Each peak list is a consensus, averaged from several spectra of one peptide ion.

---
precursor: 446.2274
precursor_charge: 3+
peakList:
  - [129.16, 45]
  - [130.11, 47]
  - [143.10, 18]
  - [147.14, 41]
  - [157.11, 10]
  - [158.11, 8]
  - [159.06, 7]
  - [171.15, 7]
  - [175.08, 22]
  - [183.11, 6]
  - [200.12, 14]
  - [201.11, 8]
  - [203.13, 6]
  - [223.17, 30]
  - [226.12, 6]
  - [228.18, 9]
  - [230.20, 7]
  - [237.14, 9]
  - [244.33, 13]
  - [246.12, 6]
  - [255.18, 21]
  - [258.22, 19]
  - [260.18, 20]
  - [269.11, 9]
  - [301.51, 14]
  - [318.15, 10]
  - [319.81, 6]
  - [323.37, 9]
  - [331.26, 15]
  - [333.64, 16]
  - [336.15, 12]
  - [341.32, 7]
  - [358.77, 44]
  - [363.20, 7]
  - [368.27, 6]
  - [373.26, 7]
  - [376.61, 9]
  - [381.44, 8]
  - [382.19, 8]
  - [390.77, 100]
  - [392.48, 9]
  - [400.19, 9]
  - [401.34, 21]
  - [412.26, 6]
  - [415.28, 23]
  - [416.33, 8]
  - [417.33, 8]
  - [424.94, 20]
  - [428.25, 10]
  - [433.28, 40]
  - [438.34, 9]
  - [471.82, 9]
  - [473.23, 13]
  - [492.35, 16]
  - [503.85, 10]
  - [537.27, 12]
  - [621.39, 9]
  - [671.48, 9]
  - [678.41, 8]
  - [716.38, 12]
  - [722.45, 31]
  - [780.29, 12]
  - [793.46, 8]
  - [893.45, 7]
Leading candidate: HM[Oxidation]DHENILALK, near certain, 99%
Modified residues: oxidation on M2 | Chemical formula: C57H93N17O18S | Theoretical neutral mass: 1335.6605 Da | Explained intensity: 38% | Bond coverage: 9 of 10 | Order not shown by the fragments: H1-M2
Annotation: 390.77 -> b(6)(2+); 130.11 -> y(1)-NH3; 129.16 -> y(1)-H2O; 147.14 -> y(1); 260.18 -> y(2); 143.10 -> b(2)(2+); 333.64 -> b(5)(2+); 331.26 -> y(3); 780.29 -> b(6); 537.27 -> b(4); 503.85 -> b(8)(2+); 438.34 -> b(7)-H2O(2+); 269.11 -> b(4)(2+); 671.48 -> y(6); 400.19 -> b(3); 893.45 -> b(7)

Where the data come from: The sample was taken from Zea mays. Acquired with HCD fragmentation. Fragment tolerance: 0.5 m/z.